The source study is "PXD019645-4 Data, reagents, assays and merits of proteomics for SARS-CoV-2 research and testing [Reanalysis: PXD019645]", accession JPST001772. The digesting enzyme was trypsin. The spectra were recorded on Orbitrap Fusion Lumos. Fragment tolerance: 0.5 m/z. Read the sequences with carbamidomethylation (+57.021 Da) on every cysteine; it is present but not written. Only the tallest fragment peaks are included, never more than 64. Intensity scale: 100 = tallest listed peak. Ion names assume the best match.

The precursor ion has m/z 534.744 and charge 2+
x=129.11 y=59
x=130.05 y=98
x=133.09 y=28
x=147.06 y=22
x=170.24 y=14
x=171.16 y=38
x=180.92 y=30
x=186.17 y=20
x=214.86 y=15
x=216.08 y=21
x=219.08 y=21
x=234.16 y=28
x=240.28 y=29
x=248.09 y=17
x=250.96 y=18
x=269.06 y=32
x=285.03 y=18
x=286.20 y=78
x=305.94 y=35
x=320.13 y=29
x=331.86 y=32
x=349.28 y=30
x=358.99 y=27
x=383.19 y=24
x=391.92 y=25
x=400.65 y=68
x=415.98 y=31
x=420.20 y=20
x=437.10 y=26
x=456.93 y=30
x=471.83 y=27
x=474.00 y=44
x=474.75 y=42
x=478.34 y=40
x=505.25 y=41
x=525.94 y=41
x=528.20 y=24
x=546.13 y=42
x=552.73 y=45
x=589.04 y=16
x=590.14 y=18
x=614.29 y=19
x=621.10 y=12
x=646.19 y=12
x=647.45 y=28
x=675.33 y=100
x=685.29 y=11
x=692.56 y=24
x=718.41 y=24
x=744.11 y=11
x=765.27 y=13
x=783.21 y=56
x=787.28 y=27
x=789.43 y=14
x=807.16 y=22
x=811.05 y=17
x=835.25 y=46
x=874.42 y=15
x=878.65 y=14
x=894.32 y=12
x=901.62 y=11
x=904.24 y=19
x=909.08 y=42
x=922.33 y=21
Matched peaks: 147.06 -> y1+, 234.16 -> y2+, 783.21 -> y6+, 286.20 -> b2+, 383.19 -> b3+, 546.13 -> b4+, 675.33 -> b5+, 835.25 -> b6+, 922.33 -> b7+, 129.11 -> y1-H2O+, 216.08 -> y2-H2O+, 765.27 -> y6-H2O+, 269.06 -> b2-NH3+, 528.20 -> b4-H2O+, 904.24 -> b7-H2O+, 525.94 -> precursor-H2O++
Leading candidate: ERPYECSK
Confidence in the match: good, 95%
Calculated monoisotopic mass: 1067.4706 Da
Bonds covered: 6 of 7
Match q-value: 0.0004
Residues whose order the peaks leave open: E1-R2